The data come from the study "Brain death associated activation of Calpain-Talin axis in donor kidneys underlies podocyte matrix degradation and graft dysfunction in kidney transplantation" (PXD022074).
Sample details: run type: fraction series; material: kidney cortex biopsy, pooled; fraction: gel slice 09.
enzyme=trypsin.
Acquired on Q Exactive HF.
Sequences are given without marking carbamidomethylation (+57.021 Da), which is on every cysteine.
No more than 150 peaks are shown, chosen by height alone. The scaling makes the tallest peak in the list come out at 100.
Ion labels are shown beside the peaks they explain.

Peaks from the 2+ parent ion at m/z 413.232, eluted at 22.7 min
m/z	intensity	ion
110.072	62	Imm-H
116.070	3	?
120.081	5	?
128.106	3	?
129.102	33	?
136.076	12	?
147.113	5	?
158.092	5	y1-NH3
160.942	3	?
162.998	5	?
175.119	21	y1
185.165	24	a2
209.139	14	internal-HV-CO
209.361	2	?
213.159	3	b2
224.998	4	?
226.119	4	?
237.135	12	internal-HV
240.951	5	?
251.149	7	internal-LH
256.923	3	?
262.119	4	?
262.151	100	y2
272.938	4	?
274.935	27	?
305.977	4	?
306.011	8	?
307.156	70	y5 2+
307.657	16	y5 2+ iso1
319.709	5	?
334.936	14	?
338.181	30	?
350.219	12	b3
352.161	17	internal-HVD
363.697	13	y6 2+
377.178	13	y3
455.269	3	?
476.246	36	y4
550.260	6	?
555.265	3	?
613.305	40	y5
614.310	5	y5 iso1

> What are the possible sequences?
VLHVDSR
Assignment confidence: firm, 99%
Other contenders: none in contention

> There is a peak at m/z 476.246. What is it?
The annotation at m/z 476.246 is y4, which stands for the last 4 residues (VDSR), charge 1+.

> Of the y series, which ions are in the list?
y1, y2, y3, y4, y5 and y6.